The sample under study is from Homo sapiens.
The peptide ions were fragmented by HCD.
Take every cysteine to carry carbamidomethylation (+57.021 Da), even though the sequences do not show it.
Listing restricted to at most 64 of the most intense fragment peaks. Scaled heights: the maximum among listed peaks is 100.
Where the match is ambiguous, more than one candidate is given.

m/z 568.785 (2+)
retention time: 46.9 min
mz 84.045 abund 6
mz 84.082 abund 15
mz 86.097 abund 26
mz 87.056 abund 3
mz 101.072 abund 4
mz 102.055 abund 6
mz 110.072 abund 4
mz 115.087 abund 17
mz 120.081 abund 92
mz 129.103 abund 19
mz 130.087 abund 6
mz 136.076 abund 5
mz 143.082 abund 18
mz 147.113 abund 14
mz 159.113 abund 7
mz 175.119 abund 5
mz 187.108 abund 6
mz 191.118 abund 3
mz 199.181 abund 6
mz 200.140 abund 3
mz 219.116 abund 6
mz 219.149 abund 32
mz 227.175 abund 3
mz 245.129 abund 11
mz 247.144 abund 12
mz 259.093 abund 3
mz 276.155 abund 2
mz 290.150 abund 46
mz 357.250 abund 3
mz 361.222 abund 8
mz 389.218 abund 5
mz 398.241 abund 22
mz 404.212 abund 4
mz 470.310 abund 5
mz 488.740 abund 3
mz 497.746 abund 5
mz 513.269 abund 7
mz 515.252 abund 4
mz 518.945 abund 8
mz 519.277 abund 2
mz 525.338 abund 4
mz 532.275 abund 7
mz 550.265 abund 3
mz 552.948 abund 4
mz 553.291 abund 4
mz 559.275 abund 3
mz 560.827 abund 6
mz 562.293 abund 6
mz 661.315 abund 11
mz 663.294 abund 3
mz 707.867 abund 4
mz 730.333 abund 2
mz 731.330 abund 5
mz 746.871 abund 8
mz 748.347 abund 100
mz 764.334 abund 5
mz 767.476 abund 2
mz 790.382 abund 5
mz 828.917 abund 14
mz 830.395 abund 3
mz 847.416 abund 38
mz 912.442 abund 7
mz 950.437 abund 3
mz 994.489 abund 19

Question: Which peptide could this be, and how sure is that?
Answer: AAFVSEQQQ[Deamidated]K
Estimated confidence: high, 95%

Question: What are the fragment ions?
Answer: {"y1": 147.113, "y2": 276.155, "y3": 404.212, "y4": 532.275, "y5": 661.315, "y6": 748.347, "y7": 847.416, "y8": 994.489, "y8++": 497.746, "b2": 143.082, "b3": 290.150, "b4": 389.218, "y1-H2O": 129.103, "y1-NH3": 130.087, "y6-H2O": 730.333, "y7-NH3": 830.395, "y8-H2O++": 488.740, "a2": 115.087, "a4": 361.222, "internal-VS-CO": 159.113, "internal-VS": 187.108, "internal-FV-CO": 219.149, "internal-FV": 247.144, "Imm-E-H2O": 84.045, "Imm-K-NH3": 84.082, "Imm-Q": 101.072, "Imm-E": 102.055, "Imm-F": 120.081}

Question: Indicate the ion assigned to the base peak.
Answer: Peak m/z 748.347 -> y6: the last 6 residues (SEQQQK), charge 1+.

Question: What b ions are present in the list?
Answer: b2, b3 and b4.

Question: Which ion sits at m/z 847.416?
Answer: Ion: y7. m/z: 847.416. Corresponds to the last 7 residues (VSEQQQK), charge 1+.

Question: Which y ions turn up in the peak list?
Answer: y1, y2, y3, y4, y5, y6, y7 and y8.